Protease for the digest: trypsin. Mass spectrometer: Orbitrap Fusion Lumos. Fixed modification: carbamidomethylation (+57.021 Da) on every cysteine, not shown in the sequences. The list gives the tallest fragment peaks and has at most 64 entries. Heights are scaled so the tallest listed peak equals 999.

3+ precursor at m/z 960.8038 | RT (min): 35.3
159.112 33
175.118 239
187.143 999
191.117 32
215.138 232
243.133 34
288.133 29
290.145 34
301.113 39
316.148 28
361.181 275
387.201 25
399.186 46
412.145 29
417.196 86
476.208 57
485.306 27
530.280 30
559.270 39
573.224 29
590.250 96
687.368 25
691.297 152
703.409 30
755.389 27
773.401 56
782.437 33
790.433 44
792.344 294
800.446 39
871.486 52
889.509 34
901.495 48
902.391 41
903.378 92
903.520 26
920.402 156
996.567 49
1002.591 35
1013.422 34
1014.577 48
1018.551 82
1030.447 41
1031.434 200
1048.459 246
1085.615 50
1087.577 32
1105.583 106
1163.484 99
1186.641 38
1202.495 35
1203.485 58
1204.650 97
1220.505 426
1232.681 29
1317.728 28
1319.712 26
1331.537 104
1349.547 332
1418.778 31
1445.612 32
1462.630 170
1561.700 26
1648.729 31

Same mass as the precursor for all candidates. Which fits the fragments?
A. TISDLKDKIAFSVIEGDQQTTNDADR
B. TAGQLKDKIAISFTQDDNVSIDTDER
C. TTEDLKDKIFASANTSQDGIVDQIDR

Answer: A, TISDLKDKIAFSVIEGDQQTTNDADR.

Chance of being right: 0.99
Fragment assignments:
175.118,y1
187.143,a2
215.138,b2
243.133,int(IE)
290.145,y2
301.113,int(GDQ)
316.148,int(ISD)
361.181,y3
387.201,b7^2+
399.186,b4-H2O
417.196,b4
476.208,y4
485.306,int(LKDK)
530.280,b5
573.224,y5-NH3
590.250,y5
691.297,y6
755.389,b7-H2O
773.401,b7
792.344,y7
901.495,b8
902.391,y8-H2O
903.378,y8-NH3
920.402,y8
996.567,b9-H2O
1014.577,b9
1030.447,y9-H2O
1031.434,y9-NH3
1048.459,y9
1085.615,b10
1163.484,y10
1202.495,y11-H2O
1203.485,y11-NH3
1220.505,y11
1232.681,b11
1319.712,b12
1331.537,y12-H2O
1349.547,y12
1418.778,b13
1445.612,y13-NH3
1462.630,y13
1561.700,y14
1648.729,y15